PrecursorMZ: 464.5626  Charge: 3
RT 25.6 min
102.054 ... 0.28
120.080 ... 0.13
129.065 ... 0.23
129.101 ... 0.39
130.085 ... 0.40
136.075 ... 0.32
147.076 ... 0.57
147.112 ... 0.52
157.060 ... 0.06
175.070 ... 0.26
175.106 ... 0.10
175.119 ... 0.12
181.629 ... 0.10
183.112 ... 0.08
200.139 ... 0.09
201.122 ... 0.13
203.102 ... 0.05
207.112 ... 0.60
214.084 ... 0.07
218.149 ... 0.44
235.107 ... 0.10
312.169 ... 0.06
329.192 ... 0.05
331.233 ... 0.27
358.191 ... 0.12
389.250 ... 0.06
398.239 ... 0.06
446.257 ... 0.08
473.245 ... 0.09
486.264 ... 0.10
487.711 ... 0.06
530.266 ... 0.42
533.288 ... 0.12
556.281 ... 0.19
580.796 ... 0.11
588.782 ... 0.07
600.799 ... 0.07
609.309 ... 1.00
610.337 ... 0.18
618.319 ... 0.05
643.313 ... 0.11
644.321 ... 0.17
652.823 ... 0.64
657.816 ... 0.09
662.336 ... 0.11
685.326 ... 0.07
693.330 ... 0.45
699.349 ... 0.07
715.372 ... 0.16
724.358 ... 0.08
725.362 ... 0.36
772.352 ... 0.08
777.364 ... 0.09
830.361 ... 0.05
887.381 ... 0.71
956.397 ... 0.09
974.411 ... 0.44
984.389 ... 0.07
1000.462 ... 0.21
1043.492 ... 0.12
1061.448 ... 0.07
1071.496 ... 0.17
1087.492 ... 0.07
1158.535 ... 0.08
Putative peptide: SSGNRLDESDLAK - very strong, 99%
Theoretical neutral mass: 1390.6688 Da
Precursor mass error: -2.1 ppm
Backbone bonds with an ion: 10 of 12
Observed mass: 1390.666 Da
Stretches of unproven order: N4-L6
Ion assignments: E immonium 102.054, y1-H2O 129.101, y1-NH3 130.085, a2 147.076, y1 147.112, b2-H2O 157.060, b2 175.070, y2-H2O 200.139, y2-NH3 201.122, b3-H2O 214.084, y2 218.149, y3 331.233, y4 446.257, y5 533.288, y10^2+ 580.796, y11-NH3^2+ 600.799, y11^2+ 609.309, y6-H2O 644.321, y12^2+ 652.823, y6 662.336, y7 777.364, b10 1061.448

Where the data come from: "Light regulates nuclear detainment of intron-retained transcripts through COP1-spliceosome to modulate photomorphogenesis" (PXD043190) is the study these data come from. Sample source (organism): Arabidopsis thaliana. The sample: genotype: DCS3 overexpression (HA tag); treatment: immunoprecipitation bait DCS3 (HA tag). Proteins were cut into peptides with trypsin. Spectra were recorded on Orbitrap Fusion using HCD fragmentation.